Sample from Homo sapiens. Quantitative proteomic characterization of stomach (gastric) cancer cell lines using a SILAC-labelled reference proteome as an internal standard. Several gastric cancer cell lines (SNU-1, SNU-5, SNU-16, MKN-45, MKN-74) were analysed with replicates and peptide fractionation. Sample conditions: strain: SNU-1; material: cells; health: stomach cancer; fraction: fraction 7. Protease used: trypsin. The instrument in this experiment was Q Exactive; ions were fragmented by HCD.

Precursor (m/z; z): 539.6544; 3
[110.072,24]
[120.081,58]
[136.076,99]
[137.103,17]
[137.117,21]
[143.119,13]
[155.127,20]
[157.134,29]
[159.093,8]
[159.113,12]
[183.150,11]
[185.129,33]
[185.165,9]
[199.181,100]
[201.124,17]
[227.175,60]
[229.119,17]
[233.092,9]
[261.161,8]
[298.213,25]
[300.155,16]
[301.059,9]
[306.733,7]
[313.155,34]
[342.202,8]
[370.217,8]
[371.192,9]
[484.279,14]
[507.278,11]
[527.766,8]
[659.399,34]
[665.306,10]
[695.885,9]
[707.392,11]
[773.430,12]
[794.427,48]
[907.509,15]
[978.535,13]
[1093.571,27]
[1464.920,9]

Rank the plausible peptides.
1. ILALLDALSTVHSQK[Label:13C(6)15N(2)], probability 99%

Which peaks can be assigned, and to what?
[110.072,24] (imm(H))
[120.081,58] (?)
[136.076,99] (?)
[137.103,17] (?)
[137.117,21] (y1-H2O)
[143.119,13] (?)
[155.127,20] (y1)
[157.134,29] (int(LA-CO))
[159.093,8] (?)
[159.113,12] (?)
[183.150,11] (?)
[185.129,33] (int(LA))
[185.165,9] (?)
[199.181,100] (a2)
[201.124,17] (int(LS))
[227.175,60] (b2)
[229.119,17] (int(LD))
[233.092,9] (?)
[261.161,8] (?)
[298.213,25] (b3)
[300.155,16] (int(LDA))
[301.059,9] (?)
[306.733,7] (?)
[313.155,34] (?)
[342.202,8] (int(LLD))
[370.217,8] (y3)
[371.192,9] (?)
[484.279,14] (?)
[507.278,11] (y4)
[527.766,8] (?)
[659.399,34] (?)
[665.306,10] (?)
[695.885,9] (y13++)
[707.392,11] (y6)
[773.430,12] (?)
[794.427,48] (y7)
[907.509,15] (y8)
[978.535,13] (y9)
[1093.571,27] (y10)
[1464.920,9] (?)